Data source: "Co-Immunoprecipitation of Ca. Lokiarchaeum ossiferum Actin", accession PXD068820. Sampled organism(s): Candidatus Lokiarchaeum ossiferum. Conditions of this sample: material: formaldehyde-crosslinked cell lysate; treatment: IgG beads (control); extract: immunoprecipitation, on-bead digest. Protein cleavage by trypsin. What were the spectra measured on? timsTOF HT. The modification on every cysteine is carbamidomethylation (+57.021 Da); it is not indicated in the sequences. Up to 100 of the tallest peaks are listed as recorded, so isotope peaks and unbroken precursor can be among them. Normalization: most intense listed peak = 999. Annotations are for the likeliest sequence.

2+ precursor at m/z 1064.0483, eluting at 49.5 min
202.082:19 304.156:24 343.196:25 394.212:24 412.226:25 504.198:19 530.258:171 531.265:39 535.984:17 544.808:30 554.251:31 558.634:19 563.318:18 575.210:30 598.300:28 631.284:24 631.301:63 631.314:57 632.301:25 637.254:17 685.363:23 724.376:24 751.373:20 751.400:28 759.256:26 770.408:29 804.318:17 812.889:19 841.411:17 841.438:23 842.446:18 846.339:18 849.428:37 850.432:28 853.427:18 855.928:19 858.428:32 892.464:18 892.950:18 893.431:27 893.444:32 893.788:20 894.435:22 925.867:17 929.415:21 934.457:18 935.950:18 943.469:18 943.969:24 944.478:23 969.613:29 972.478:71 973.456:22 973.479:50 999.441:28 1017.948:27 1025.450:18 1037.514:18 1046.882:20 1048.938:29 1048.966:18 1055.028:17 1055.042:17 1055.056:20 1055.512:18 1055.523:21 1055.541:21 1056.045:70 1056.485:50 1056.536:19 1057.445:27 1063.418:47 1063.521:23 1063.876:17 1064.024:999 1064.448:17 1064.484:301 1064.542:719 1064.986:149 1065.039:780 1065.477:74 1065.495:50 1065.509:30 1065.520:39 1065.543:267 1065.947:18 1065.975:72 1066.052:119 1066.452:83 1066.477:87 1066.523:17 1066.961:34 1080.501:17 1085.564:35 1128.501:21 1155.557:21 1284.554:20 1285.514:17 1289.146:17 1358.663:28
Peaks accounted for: 530.26 y4, 972.48 y9, 631.30 y5, 973.48 y9 13C, 531.27 y4 13C, 849.43 y15++, 1085.56 y10, 858.43 y8, 893.44 y16++ 13C, 751.40 b7-H2O, 1358.66 y12, 412.23 b4-H2O, 632.30 y5 13C, 343.20 b3, 304.16 y2, 943.97 y17++ 13C, 944.48 y17++ 13C2, 934.46 y17-H2O++, 943.47 y17++, 1055.51 prec-NH3++, 892.95 y16++, 1055.04 prec-H2O++, 841.41 y8-NH3
Top hit: QITSPEICIINGGITPEER
Confidence in the match: very strong
PTMs: only the fixed ones
Chemical formula: C90H151N25O32S
Monoisotopic mass: 2126.0678 Da
Backbone bonds with an ion: 10 of 18
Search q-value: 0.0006
From protein: Hydrogenase maturation protease (NEF87_001630, A0ABY6HP97)
Protein positions: 50-68
Organism: Candidatus Lokiarchaeum